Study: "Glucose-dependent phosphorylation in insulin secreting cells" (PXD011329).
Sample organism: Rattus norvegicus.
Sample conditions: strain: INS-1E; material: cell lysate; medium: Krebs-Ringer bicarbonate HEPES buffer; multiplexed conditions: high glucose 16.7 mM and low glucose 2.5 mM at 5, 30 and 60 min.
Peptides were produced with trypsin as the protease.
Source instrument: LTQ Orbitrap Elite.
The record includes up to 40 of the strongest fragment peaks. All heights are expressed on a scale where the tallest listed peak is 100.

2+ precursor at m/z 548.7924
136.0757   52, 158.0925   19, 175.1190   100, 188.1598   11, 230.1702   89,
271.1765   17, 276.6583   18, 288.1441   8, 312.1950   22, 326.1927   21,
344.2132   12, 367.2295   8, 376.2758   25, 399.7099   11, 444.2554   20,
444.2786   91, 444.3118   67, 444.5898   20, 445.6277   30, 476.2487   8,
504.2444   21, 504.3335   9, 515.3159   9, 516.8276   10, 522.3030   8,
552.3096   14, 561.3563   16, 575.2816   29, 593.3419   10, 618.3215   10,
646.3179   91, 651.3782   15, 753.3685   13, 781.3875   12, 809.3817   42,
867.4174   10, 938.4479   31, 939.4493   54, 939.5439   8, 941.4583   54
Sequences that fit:
#1 (+229.16)-NC(+57.02)AAYLR (prob. 0.99)
Modifications: a TMT 6/10/11-plex tag on the N-terminus and carbamidomethylation on C2; Elemental formula: C44[13C]4H78N13[15N]O13S; Calculated monoisotopic mass: 1095.5698 Da; Precursor error: +0.4 ppm; Matched intensity: 48%; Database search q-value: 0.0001; Source protein: Myosin-9 (Myh9, Q62812); Residues: 815-821; Organism: Rattus norvegicus; Residues whose order the peaks leave open: none
Fragment matches: immonium Y at 136.0757; y1-NH3 at 158.0925; y1 at 175.1190; tag ion at 230.1702; y2-NH3 at 271.1765; b1 at 344.2132; a2 at 476.2487; b2 at 504.2444; y4 at 522.3030; b3 at 575.2816; y5 at 593.3419; a4 at 618.3215; b4 at 646.3179; y6 at 753.3685; a5 at 781.3875; b5 at 809.3817